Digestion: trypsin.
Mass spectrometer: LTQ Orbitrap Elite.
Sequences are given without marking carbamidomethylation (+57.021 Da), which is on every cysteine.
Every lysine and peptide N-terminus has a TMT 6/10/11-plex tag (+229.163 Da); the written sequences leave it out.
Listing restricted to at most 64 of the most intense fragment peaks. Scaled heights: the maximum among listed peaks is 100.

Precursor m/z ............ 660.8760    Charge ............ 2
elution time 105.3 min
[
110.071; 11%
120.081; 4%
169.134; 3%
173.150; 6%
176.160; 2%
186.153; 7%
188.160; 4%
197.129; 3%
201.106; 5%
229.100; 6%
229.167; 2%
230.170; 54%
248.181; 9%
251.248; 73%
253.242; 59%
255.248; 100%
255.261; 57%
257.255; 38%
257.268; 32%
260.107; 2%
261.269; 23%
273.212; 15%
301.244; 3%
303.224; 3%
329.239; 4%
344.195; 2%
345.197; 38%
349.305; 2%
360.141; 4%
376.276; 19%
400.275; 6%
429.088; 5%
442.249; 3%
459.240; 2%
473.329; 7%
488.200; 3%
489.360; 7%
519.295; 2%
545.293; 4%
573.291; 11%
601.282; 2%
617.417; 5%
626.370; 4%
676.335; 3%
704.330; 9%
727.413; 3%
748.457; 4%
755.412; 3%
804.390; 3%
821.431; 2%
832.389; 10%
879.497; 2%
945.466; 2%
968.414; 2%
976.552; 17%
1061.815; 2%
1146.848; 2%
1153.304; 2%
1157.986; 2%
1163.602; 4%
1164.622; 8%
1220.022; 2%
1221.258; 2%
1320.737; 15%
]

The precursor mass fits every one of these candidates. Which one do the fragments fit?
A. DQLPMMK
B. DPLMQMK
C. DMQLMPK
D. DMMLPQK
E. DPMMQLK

DPMMQLK, choice E. Ion types: b and y; matched: 4 for A, 6 for B, 5 for C, 4 for D and 12 for E.

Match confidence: near certain, 99%
Fragment assignments: 230.170 whole tag | 345.197 b1+ | 376.276 y1+ | 442.249 b2+ | 489.360 y2+ | 545.293 a3+ | 573.291 b3+ | 617.417 y3+ | 676.335 a4+ | 704.330 b4+ | 748.457 y4+ | 804.390 a5+ | 832.389 b5+ | 879.497 y5+ | 945.466 b6+ | 976.552 y6+ | 1320.737 prec+